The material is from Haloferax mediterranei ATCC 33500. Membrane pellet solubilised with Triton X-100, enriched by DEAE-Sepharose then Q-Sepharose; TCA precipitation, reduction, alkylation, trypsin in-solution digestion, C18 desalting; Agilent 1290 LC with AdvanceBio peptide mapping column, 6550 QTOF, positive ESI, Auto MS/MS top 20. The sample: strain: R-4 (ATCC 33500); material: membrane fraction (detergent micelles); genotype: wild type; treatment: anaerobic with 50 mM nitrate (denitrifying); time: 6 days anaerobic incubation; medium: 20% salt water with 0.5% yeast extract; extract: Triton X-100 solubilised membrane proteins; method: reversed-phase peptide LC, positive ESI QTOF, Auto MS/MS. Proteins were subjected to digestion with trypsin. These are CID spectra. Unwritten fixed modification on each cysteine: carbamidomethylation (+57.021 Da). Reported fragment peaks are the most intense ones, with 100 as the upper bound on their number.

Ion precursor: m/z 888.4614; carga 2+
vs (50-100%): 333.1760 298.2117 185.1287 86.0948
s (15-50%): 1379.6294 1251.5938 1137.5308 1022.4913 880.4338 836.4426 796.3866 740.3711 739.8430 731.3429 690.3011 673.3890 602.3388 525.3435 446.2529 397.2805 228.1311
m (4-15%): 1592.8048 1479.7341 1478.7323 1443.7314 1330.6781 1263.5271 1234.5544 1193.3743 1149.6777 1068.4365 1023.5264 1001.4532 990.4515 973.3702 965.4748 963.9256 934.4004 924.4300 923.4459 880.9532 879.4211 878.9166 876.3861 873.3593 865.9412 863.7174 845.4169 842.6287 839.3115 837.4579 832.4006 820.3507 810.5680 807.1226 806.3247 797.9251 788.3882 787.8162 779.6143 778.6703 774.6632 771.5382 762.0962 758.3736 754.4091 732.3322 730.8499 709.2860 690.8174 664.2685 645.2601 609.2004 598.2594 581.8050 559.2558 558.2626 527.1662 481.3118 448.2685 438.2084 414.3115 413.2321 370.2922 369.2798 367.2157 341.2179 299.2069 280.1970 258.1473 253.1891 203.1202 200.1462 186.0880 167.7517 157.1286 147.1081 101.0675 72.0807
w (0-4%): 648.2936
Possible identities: {"AIIVQNDGEYAGVIGEK": "confident, 99%"}
Mods: none
Chemical formula: C78H126N20O27
Bonds covered: 12 of 16
From protein: CBS domain-containing protein (cbs, I3R769)
Protein positions: 34-50
Protein's organism: Haloferax mediterranei
Precursor neutral mass: 1774.908 Da
Fragment matches: immonium V (72.0807); immonium L/I (86.0948); b2 (185.1287); y2-18 (258.1473); b3-18 (280.1970); b3 (298.2117); y3 (333.1760); IVQ internal (341.2179); b4 (397.2805); y4 (446.2529); b5 (525.3435); y6 (602.3388); y7 (673.3890); y14-18^2 (730.8499); y14-17^2 (731.3429); b7 (754.4091); y15^2 (796.3866); y8 (836.4426); b9-17 (923.4459); y9 (965.4748); y11 (1137.5308); y12-17 (1234.5544); y12 (1251.5938); b13 (1330.6781); y13 (1379.6294); b14 (1443.7314); y14 (1478.7323); y14+i (1479.7341)